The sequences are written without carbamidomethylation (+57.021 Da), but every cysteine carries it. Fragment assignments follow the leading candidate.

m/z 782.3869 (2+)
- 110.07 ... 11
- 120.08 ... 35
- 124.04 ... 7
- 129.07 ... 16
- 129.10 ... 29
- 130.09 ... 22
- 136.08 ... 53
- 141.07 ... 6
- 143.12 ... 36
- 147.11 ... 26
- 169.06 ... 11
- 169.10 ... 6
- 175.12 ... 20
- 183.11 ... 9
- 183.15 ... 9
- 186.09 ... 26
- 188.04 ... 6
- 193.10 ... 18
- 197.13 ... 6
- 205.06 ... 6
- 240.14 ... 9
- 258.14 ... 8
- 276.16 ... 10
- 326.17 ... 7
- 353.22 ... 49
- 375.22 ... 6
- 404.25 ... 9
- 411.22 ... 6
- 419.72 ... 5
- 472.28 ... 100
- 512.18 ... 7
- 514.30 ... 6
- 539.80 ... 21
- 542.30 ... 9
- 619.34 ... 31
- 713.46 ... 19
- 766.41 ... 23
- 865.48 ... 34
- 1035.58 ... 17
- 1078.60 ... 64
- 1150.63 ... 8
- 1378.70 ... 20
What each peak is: 147.11 y1 +K | 276.16 y2 +E | 375.22 y3 +V | 472.28 y4 +P | 619.34 y5 +F | 766.41 y6 +F | 865.48 y7 +V | 1150.63 y10 +DGI | 1378.70 y13 +GGN | 186.09 b2 +GQ | 129.10 y1-H2O | 130.09 y1-NH3 | 258.14 y2-H2O | 169.06 b2-NH3 | 512.18 b6-NH3 | 197.13 int. PV | 326.17 int. PVE | 120.08 imm. F
Top hit: GQGGNDGIVFFPVEK
Reliability: 0.90
Competing matches: none
Matched intensity: 50%
Backbone bonds with an ion: 9 of 14
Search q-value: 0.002
Measured neutral mass: 1562.759 Da
Residues the ladder does not order: G1-Q2, G3-N5, D6-I8

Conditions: The sample is from Paracoccus denitrificans PD1222. Sample details: strain: PD1222; material: cells; time: mid-exponential phase; extract: SDS lysate, tryptic peptides (SP3). Digest: trypsin. The mass spectrometer used for acquisition was Q Exactive.